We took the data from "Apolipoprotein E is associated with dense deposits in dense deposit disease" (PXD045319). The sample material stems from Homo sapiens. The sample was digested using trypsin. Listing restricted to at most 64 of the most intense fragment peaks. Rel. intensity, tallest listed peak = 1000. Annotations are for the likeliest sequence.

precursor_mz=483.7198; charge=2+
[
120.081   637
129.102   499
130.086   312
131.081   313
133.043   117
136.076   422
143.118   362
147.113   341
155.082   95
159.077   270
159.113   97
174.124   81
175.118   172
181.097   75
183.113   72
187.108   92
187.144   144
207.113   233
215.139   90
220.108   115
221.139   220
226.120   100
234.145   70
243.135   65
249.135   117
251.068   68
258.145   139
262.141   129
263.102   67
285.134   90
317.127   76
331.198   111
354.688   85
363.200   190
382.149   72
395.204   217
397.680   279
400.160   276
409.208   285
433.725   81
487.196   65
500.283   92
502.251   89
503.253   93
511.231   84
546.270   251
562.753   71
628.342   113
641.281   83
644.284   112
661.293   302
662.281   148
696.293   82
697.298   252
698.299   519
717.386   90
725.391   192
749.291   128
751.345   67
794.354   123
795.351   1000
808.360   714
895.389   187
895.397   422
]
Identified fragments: 147.113 y1 +K, 262.141 y2 +D, 409.208 y3 +F, 546.270 y4 +H, 661.293 y5 +N(+0.98), 808.360 y6 +F, 895.397 y7 +S, 159.077 b2 +AS, 129.102 y1-H2O, 130.086 y1-NH3, 131.081 a2, 400.160 int FN(+0.98)H, 487.196 int SFN(+0.98)H, 120.081 imm. F
Likeliest peptide: ASFN(+0.98)HFDK (confidence 99%)
Elemental formula: C44H59N11O14 | Calculated mass: 965.4243 Da | Share of listed intensity explained: 38% | Order not shown by the fragments: none